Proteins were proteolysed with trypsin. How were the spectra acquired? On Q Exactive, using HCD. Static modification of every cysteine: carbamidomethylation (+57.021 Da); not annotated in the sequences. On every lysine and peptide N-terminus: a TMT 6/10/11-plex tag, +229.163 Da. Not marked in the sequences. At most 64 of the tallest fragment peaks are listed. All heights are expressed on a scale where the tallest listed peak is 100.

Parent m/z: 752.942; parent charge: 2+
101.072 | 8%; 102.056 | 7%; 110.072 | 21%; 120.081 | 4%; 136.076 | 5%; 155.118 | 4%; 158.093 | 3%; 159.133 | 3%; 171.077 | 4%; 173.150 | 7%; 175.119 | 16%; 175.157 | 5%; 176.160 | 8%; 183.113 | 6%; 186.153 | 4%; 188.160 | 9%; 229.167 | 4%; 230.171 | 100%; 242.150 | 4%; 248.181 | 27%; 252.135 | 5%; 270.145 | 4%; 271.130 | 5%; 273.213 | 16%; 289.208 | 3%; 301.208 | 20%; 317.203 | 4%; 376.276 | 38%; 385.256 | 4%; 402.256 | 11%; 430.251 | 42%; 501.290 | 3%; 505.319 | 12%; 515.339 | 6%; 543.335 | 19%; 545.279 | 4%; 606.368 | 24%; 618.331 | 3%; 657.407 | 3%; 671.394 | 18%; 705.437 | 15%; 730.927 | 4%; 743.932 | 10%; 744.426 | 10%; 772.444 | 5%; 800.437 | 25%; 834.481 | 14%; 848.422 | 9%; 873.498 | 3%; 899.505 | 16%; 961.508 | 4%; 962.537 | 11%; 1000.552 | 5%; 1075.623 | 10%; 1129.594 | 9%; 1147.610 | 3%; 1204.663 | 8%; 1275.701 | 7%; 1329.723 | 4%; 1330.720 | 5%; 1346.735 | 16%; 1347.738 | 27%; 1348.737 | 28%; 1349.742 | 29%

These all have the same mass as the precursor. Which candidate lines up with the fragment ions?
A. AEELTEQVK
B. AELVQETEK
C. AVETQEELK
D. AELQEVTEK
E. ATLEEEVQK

Answer: D
Compare the matched b and y ions: 6 for A, 12 for B, 4 for C, 16 for D and 6 for E.

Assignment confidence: strong
Marked peaks:
- y1, 376.276
- y2, 505.319
- y3, 606.368
- y4, 705.437
- y5, 834.481
- y6, 962.537
- y7, 1075.623
- y8, 1204.663
- b1, 301.208
- b2, 430.251
- b3, 543.335
- b4, 671.394
- b5, 800.437
- b6, 899.505
- b7, 1000.552
- b8, 1129.594
- a1, 273.213
- a2, 402.256
- a3, 515.339
- a5, 772.444
- parent-H2O 2+, 743.932
- parent-NH3 2+, 744.426
- int LQ, 242.150
- imm Q, 101.072
- imm E, 102.056
- tag ion, 230.171
Likely co-fragmented peptide: STAETELQQLR, 2+, precursor 752.91. Ions: y1 175.119, b4 618.331, y5 657.407, b6 848.422, b7 961.508